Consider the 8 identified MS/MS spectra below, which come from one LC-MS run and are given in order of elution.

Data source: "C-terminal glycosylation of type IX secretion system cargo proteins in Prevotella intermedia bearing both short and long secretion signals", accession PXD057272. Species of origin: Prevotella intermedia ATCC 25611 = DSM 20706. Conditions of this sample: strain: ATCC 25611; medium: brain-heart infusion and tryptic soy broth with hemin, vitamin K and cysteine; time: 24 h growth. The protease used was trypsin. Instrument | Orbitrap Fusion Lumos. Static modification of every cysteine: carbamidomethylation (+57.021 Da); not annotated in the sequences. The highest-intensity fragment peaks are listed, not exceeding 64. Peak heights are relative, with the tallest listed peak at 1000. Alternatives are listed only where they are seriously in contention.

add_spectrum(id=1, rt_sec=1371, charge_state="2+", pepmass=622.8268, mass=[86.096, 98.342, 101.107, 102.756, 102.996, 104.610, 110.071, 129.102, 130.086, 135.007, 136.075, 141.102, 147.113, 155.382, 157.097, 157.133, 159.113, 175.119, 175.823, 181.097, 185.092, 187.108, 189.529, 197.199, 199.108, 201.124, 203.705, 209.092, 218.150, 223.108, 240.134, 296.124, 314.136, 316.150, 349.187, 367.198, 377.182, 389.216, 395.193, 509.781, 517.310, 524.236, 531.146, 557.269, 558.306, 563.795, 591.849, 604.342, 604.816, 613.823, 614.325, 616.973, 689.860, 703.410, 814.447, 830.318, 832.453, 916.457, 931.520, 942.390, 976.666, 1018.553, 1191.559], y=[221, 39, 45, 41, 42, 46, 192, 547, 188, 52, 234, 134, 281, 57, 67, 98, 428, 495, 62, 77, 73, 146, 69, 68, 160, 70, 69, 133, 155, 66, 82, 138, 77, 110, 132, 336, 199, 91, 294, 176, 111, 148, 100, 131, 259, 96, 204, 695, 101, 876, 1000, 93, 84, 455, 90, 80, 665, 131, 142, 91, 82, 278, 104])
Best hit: EPSVEVSKVDR - confident
Modified residues: none
Theoretical neutral mass: 1243.6408 Da
Error: -1.4 ppm
Residues whose order the peaks leave open: V9-D10
Peak labels: 175.119 -> y1+; 389.216 -> y3+; 517.310 -> y4+; 604.342 -> y5+; 703.410 -> y6+; 832.453 -> y7+; 931.520 -> y8+; 1018.553 -> y9+; 509.781 -> y9++; 558.306 -> y10++; 314.136 -> b3+; 814.447 -> y7-H2O+; 209.092 -> b2-H2O+; 296.124 -> b3-H2O+; 395.193 -> b4-H2O+; 524.236 -> b5-H2O+; 199.108 -> a2+; 613.823 -> p-H2O++; 157.097 -> PS-CO internal; 159.113 -> SV-CO internal; 185.092 -> PS internal; 187.108 -> SV internal; 316.150 -> SVE internal; 101.107 -> immonium K; 614.325 -> p-H2O++ isotope

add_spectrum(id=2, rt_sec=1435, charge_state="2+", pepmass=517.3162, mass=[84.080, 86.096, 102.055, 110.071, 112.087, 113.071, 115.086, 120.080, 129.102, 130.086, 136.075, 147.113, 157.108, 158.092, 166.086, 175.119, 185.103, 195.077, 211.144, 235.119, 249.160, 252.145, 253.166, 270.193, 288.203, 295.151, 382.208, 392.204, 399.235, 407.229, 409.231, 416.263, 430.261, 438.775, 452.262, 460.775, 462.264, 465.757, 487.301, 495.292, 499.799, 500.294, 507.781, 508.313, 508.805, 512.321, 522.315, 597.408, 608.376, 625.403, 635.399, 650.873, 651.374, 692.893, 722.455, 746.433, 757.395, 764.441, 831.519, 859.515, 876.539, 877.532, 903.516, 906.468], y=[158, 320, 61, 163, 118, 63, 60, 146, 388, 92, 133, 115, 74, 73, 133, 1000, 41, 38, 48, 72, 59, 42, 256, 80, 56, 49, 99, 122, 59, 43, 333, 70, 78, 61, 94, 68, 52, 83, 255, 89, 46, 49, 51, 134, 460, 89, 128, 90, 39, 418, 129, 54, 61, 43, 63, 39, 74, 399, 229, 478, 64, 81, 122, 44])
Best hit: IRELLPHR - confident
Modified residues: none
Theoretical neutral mass: 1032.6192 Da
Error: -1.4 ppm
Residues whose order the peaks leave open: none
Peak labels: 175.119 -> y1+; 409.231 -> y3+; 522.315 -> y4+; 635.399 -> y5+; 764.441 -> y6+; 460.775 -> y7++; 270.193 -> b2+; 399.235 -> b3+; 512.321 -> b4+; 625.403 -> b5+; 722.455 -> b6+; 859.515 -> b7+; 430.261 -> b7++; 157.108 -> y1-H2O+; 158.092 -> y1-NH3+; 295.151 -> y2-NH3+; 392.204 -> y3-NH3+; 746.433 -> y6-H2O+; 903.516 -> y7-NH3+; 452.262 -> y7-NH3++; 253.166 -> b2-NH3+; 382.208 -> b3-NH3+; 495.292 -> b4-NH3+; 608.376 -> b5-NH3+; 597.408 -> a5+; 831.519 -> a7+; 508.313 -> p-H2O++; 508.805 -> p-NH3++; 211.144 -> LP internal; 235.119 -> PH internal; 86.096 -> immonium L/I; 102.055 -> immonium E; 110.071 -> immonium H; 112.087 -> immonium R-NH3

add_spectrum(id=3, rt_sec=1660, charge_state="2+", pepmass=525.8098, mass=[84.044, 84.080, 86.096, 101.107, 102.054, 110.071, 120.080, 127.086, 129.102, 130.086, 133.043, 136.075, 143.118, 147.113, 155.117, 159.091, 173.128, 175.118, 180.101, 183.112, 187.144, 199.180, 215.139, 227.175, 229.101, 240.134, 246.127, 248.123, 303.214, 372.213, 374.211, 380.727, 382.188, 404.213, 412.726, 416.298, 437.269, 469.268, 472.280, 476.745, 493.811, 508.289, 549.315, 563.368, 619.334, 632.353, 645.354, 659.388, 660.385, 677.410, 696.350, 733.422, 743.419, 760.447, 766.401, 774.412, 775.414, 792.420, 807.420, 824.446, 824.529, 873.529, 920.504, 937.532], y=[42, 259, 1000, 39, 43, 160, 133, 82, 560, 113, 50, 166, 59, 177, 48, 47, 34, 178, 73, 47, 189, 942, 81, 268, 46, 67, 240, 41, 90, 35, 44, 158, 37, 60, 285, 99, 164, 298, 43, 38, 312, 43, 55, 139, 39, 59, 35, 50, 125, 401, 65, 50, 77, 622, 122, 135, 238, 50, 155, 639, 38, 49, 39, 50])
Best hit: LIM[+15.9949]NFIRK - confident
Modified residues: oxidation on M3
Theoretical neutral mass: 1049.6056 Da
Error: -0.5 ppm
Residues whose order the peaks leave open: none
Peak labels: 147.113 -> y1+; 303.214 -> y2+; 416.298 -> y3+; 563.368 -> y4+; 677.410 -> y5+; 824.446 -> y6+; 412.726 -> y6++; 937.532 -> y7+; 469.268 -> y7++; 227.175 -> b2+; 374.211 -> b3+; 129.102 -> y1-H2O+; 130.086 -> y1-NH3+; 660.385 -> y5-NH3+; 760.447 -> y6-CH4SO+; 807.420 -> y6-NH3+; 380.727 -> y6-CH4SO++; 404.213 -> y6-NH3++; 873.529 -> y7-CH4SO+; 920.504 -> y7-NH3+; 437.269 -> y7-CH4SO++; 199.180 -> a2+; 493.811 -> p-CH4SO++; 84.080 -> immonium K-NH3; 86.096 -> immonium L/I; 101.107 -> immonium K; 120.080 -> immonium F

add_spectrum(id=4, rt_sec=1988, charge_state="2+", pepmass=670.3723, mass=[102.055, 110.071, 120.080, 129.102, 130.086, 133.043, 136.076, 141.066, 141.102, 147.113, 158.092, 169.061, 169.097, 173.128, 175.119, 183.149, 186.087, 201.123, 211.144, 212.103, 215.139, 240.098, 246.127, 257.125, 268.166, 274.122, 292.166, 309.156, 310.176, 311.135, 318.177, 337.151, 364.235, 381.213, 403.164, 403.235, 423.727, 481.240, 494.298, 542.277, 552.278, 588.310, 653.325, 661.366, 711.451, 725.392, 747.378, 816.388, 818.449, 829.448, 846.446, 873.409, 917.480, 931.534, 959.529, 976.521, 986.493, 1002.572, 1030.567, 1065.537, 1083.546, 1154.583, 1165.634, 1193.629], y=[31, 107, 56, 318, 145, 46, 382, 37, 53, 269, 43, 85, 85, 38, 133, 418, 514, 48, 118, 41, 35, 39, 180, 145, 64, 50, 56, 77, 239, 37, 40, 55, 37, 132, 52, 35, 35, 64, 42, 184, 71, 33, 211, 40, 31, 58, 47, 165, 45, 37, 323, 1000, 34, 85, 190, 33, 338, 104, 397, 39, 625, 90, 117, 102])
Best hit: LSGDRFAVIAYK - confident
Modified residues: none
Theoretical neutral mass: 1338.7296 Da
Error: +0.3 ppm
Residues whose order the peaks leave open: L1-S2, G3-A7
Peak labels: 147.113 -> y1+; 310.176 -> y2+; 381.213 -> y3+; 494.298 -> y4+; 201.123 -> b2+; 747.378 -> b7+; 846.446 -> b8+; 423.727 -> b8++; 959.529 -> b9+; 1030.567 -> b10+; 1193.629 -> b11+; 129.102 -> y1-H2O+; 130.086 -> y1-NH3+; 292.166 -> y2-H2O+; 588.310 -> b11-H2O++; 173.128 -> a2+; 818.449 -> a8+; 931.534 -> a9+; 1002.572 -> a10+; 1165.634 -> a11+; 661.366 -> p-H2O++; 120.080 -> immonium F; 136.076 -> immonium Y

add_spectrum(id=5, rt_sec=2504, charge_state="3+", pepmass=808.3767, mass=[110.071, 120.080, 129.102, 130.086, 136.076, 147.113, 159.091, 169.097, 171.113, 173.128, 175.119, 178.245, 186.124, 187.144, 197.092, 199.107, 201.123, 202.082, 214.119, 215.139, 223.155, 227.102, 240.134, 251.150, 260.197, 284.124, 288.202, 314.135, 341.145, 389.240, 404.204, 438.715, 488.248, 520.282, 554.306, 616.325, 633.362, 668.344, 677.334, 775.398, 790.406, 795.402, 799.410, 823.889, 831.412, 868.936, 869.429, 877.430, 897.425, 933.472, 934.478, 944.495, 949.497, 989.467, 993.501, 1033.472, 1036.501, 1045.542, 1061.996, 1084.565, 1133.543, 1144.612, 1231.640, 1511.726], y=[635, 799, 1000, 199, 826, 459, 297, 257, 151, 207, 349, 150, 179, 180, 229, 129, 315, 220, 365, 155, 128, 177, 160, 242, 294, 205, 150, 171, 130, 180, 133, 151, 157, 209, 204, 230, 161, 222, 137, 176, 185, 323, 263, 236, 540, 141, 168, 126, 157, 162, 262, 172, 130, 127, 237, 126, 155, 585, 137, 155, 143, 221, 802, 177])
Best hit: VNSGGGSAFASEQM[+15.9949]WHQIMELK - confident
Modified residues: oxidation on M14
Theoretical neutral mass: 2422.1046 Da
Error: +1.5 ppm
Residues whose order the peaks leave open: V1-N2, G5-A8, A10-M14, W15-Q17
Peak labels: 147.113 -> y1+; 260.197 -> y2+; 389.240 -> y3+; 520.282 -> y4+; 633.362 -> y5+; 1084.565 -> y8+; 823.889 -> y13++; 897.425 -> y14++; 1033.472 -> y18++; 1061.996 -> y19++; 214.119 -> b2+; 129.102 -> y1-H2O+; 130.086 -> y1-NH3+; 1511.726 -> y12-CH4SO+; 197.092 -> b2-NH3+; 284.124 -> b3-NH3+; 341.145 -> b4-NH3+; 186.124 -> a2+; 202.082 -> SGG internal; 110.071 -> immonium H; 120.080 -> immonium F; 159.091 -> immonium W

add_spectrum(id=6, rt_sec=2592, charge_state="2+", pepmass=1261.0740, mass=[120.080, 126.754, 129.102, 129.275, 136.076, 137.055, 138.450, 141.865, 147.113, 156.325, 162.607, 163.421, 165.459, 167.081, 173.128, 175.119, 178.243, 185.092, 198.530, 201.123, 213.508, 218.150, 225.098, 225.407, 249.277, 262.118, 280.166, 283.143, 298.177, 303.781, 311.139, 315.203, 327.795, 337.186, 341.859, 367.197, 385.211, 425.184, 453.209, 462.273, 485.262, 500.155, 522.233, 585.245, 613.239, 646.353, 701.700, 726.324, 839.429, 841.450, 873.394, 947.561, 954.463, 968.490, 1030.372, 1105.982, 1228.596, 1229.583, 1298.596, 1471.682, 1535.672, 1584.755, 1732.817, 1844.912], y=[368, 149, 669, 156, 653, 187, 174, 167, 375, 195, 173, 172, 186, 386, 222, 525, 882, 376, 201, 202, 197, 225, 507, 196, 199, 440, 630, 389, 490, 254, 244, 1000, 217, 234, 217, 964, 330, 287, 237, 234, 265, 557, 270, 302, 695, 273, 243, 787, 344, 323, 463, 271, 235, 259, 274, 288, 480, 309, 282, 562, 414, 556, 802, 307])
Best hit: SHDCLLFLNESNADLAEM[+15.9949]AAQR - probable
Modified residues: oxidation on M18
Theoretical neutral mass: 2520.1373 Da
Error: -1.5 ppm
Residues whose order the peaks leave open: S1-H2, D3-C4, N9-Q21
Peak labels: 175.119 -> y1+; 1535.672 -> y14+; 225.098 -> b2+; 500.155 -> b4+; 613.239 -> b5+; 726.324 -> b6+; 873.394 -> b7+; 841.450 -> y8-CH4SO+; 1228.596 -> y12-CH4SO+; 1471.682 -> y14-CH4SO+; 1584.755 -> y15-CH4SO+; 1844.912 -> y17-CH4SO+; 585.245 -> a5+; 120.080 -> immonium F

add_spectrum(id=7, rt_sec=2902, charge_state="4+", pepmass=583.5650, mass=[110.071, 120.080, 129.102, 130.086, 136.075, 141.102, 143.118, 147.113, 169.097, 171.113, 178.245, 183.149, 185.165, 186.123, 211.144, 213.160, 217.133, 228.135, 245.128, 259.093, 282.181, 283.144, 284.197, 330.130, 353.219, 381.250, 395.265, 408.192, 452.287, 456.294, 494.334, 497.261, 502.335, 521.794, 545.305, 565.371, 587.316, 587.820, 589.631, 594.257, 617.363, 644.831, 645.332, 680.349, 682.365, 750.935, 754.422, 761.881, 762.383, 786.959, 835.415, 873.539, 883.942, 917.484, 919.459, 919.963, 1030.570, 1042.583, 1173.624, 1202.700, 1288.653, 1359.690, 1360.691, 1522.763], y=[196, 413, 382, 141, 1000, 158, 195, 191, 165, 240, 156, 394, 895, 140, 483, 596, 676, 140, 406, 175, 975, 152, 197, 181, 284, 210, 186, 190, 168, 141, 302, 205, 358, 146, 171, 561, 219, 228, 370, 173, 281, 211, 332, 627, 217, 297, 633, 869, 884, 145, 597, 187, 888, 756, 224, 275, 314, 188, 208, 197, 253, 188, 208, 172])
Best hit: LIAPLAPFYADELYHDLGGKK - probable
Modified residues: none
Theoretical neutral mass: 2330.2311 Da
Error: -0.1 ppm
Residues whose order the peaks leave open: L1-P4, L5-E12, L17-K20
Peak labels: 147.113 -> y1+; 502.335 -> y5+; 617.363 -> y6+; 754.422 -> y7+; 917.484 -> y8+; 1030.570 -> y9+; 395.265 -> b4+; 129.102 -> y1-H2O+; 130.086 -> y1-NH3+; 228.135 -> LGG internal; 282.181 -> IAP internal; 353.219 -> APLA internal; 408.192 -> PFY internal; 594.257 -> PFYAD internal; 110.071 -> immonium H; 120.080 -> immonium F; 136.075 -> immonium Y

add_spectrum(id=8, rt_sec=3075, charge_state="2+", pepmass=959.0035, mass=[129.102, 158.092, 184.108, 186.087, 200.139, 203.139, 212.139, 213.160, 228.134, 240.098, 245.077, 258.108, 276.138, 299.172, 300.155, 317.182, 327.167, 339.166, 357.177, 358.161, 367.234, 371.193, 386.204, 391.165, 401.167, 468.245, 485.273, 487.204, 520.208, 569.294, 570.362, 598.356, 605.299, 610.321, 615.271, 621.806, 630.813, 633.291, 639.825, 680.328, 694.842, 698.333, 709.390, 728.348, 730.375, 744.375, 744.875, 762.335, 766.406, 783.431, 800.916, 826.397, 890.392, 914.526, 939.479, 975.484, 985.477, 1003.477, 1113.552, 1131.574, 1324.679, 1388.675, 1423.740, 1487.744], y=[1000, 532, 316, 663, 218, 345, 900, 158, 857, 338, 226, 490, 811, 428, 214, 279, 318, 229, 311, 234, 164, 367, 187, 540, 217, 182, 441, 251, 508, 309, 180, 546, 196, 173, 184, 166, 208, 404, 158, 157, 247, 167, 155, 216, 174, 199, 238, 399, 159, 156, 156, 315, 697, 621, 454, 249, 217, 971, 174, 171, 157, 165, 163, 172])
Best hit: M[+15.9949]KDELEQIKEQVLNAL - confident
Modified residues: oxidation on M1
Theoretical neutral mass: 1915.9925 Da
Error: -0.0 ppm
Residues whose order the peaks leave open: M1-K2, A15-L16
Peak labels: 203.139 -> y2+; 317.182 -> y3+; 914.526 -> y8+; 276.138 -> b2+; 391.165 -> b3+; 520.208 -> b4+; 633.291 -> b5+; 762.335 -> b6+; 890.392 -> b7+; 1003.477 -> b8+; 1131.574 -> b9+; 630.813 -> b10++; 1388.675 -> b11+; 694.842 -> b11++; 1487.744 -> b12+; 744.375 -> b12++; 800.916 -> b13++; 299.172 -> y3-H2O+; 300.155 -> y3-NH3+; 212.139 -> b2-CH4SO+; 327.167 -> b3-CH4SO+; 569.294 -> b5-CH4SO+; 698.333 -> b6-CH4SO+; 826.397 -> b7-CH4SO+; 939.479 -> b8-CH4SO+; 1113.552 -> b9-H2O+; 621.806 -> b10-H2O++; 1324.679 -> b11-CH4SO+; 1423.740 -> b12-CH4SO+; 605.299 -> a5+; 975.484 -> a8+; 339.166 -> EQV-H2O internal; 357.177 -> EQV internal; 358.161 -> DEL internal; 371.193 -> LEQ internal; 386.204 -> KEQ internal; 485.273 -> KEQV internal; 487.204 -> DELE internal; 744.875 -> b12++ isotope